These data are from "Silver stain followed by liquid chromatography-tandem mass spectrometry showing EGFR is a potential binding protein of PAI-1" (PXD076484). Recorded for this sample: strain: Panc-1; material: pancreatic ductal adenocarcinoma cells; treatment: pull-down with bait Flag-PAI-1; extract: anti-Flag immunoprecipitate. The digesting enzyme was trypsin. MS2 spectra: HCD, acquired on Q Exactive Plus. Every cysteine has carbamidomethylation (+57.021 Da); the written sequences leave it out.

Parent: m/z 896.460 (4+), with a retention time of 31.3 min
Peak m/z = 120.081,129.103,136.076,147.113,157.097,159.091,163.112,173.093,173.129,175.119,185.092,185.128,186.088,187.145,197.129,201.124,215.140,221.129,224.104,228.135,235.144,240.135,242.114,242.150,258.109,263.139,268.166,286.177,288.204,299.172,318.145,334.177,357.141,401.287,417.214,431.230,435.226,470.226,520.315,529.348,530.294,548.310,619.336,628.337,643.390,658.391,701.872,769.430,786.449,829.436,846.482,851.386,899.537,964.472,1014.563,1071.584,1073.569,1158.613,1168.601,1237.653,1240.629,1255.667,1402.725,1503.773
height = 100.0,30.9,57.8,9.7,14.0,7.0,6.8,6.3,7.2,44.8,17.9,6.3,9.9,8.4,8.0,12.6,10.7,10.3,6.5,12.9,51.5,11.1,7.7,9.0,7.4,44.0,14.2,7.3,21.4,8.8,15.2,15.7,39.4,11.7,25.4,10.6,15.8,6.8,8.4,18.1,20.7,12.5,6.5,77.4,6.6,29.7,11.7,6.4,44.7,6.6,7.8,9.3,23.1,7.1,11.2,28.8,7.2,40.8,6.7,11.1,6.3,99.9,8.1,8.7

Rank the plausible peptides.
VYATILNAGTNTDGFKEQGVTFPSGDIQEQLIR
Match confidence: 0.99
Runners-up: none

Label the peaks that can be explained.
120.081 = imm F, 1255.667 = y11, 628.337 = y11++, 136.076 = imm Y, 235.144 = a2, 175.119 = y1, 786.449 = y6, 263.139 = b2, 1158.613 = y10, 357.141 = PSGD internal, 129.103 = GV-CO internal, 658.391 = y5, 1071.584 = y9, 417.214 = b4-H2O, 899.537 = y7, 288.204 = y2, 530.294 = b5-H2O, 529.348 = y4, 185.092 = PS internal, 435.226 = b4, 334.177 = b3, 268.166 = ATI-H2O internal, 157.097 = GV internal, 228.135 = LN internal, 201.124 = VT internal, 548.310 = b5, 401.287 = y3, 701.872 = y12++, 1014.563 = y8, 1237.653 = y11-H2O, 215.140 = TI internal, 186.088 = NA internal, 242.150 = IQ internal, 299.172 = LNA internal, 1503.773 = y13, 187.145 = TI-CO internal, 520.315 = a5, 1402.725 = y12, 197.129 = TI-H2O internal, 846.482 = b8, 242.114 = PSG internal, 258.109 = EQ internal, 286.177 = ATI internal, 173.129 = VT-CO internal, 470.226 = PSGDI internal, 643.390 = b6-H2O, 224.104 = PSG-H2O internal, 619.336 = y11-H2O++, 769.430 = y6-NH3, 173.093 = AT internal

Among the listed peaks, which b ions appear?
b2, b3, b4, b5 and b8.

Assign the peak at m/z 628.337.
m/z 628.337, ion y11++, the last 11 residues (PSGDIQEQLIR), charge 2+.

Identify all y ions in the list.
y1, y2, y3, y4, y5, y6, y7, y8, y9, y10, y11, y12 and y13.

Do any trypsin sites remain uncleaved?
The number of missed sites is 1: after K16.